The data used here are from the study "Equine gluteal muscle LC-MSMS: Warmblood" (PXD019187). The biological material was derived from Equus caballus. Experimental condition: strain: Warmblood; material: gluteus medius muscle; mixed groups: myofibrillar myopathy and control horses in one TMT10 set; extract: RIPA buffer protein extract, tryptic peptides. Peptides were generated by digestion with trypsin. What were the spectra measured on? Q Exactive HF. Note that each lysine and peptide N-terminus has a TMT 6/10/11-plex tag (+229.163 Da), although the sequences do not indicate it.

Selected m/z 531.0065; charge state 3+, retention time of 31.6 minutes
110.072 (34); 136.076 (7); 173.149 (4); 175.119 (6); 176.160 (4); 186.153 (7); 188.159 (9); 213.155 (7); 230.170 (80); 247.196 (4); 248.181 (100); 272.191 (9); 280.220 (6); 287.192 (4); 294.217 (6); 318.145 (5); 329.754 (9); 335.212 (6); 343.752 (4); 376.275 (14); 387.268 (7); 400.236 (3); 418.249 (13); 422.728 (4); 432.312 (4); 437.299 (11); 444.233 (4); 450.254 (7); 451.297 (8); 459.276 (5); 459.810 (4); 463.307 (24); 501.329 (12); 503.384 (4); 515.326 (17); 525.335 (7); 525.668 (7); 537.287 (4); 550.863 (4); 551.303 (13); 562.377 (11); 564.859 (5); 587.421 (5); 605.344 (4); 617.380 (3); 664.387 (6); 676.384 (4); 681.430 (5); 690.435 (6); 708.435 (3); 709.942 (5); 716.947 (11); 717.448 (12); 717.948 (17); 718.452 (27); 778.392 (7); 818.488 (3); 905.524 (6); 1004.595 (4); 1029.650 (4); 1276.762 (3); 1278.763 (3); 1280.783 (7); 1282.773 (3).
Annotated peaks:
* 230.170 = whole tag
* 463.307 = y2
* 515.326 = b5++
* 376.275 = y1
* 562.377 = y3
* 451.297 = b4++
* 525.668 = parent-NH3+++ iso1
* 387.268 = b3++
* 525.335 = parent-NH3+++
* 905.524 = y6
* 690.435 = y4
* 294.217 = b1++
* 564.859 = b6++
* 1004.595 = y7
* 343.752 = b2++
* 1029.650 = b5
* 818.488 = y5
Putative peptide: KVSQQVSK
Confidence: 0.98
Mods: only the fixed ones
Calculated mass: 1590.0073 Da
Bonds covered: 7 of 7
From protein: Nebulin (NEB, F6U1P4)
Residues: 158-165
Taxon: Equus caballus
Order taken from the database: none